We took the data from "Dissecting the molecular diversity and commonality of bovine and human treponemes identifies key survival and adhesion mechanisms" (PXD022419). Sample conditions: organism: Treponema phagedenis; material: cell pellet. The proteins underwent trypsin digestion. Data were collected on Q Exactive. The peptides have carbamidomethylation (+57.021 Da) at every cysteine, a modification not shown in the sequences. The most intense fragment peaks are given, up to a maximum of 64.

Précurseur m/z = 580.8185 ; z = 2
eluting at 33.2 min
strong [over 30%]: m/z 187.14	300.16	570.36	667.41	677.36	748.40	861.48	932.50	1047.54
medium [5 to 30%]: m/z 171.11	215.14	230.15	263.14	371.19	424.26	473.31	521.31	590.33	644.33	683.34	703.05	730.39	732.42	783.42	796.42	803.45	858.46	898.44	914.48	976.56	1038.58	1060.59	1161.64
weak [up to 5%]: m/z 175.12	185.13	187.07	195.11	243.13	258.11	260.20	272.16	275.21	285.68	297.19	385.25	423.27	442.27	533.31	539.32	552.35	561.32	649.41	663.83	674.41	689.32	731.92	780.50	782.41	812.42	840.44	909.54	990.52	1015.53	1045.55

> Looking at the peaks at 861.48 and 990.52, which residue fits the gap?
A difference of 129.04 is observed; it matches glutamate (E), residue mass 129.04.

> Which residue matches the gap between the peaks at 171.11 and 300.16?
Gap of 129.05 observed, consistent with residue mass 129.04 for glutamate (E).

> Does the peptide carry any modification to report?
No reportable modification.

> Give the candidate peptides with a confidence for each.
- IGEIASGSGTIR - secure, 99%

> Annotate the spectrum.
mz,ion
171.11,b2
175.12,y1
185.13,internal IA
187.07,internal GE
187.14,internal TI-CO
215.14,internal TI
243.13,internal EI
272.16,a3
300.16,b3
371.19,internal GEIA
533.31,y5
590.33,y6
677.36,y7
730.39,y8-H2O
748.40,y8
861.48,y9
990.52,y10
1047.54,y11

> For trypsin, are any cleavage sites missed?
No missed cleavages.

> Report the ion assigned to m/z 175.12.
Ion y1 is the peak at m/z 175.12: the last residue (R), charge 1+.

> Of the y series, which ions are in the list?
y1, y5, y6, y7, y8, y9, y10 and y11.